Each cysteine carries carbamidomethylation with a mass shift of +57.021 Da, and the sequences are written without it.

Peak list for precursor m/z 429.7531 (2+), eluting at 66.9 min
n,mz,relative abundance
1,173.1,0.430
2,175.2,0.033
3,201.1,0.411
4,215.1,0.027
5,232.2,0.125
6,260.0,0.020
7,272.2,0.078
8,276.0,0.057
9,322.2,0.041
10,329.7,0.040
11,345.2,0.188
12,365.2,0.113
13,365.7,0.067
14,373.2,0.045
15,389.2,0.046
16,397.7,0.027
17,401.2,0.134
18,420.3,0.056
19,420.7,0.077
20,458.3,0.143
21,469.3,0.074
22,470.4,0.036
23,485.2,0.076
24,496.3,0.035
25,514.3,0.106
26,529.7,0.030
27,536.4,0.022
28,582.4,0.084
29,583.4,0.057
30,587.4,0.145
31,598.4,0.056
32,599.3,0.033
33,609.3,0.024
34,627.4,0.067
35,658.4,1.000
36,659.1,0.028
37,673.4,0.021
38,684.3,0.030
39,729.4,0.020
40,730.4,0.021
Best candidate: SIAEIIGR (0.99)
Modifications: none
Monoisotopic mass: 857.4971 Da
Cleavages seen: 6 of 7
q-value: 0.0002
Protein match: glutamate synthase (ferredoxin) (AB1Y20_015122, A0AB34JWX6)
Position in protein: 1254-1261
Taxon: Prymnesium parvum
Residues whose order the peaks leave open: S1-I2
Ions assigned: 658.4 [y6], 173.1 [a2], 201.1 [b2], 345.2 [y3], 587.4 [y5], 458.3 [y4], 401.2 [b4], 232.2 [y2], 514.3 [b5], 272.2 [b3], 420.7 [parent-H2O++], 627.4 [b6], 373.2 [a4], 329.7 [y6++], 496.3 [b5-H2O], 175.2 [y1], 684.3 [b7], 215.1 [y2-NH3], 609.3 [b6-H2O]

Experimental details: The analysed material came from Prymnesium parvum. enzyme=trypsin. Data were collected with CID fragmentation on Orbitrap Fusion. Fragments were measured at unit resolution, so match them within 0.5 m/z.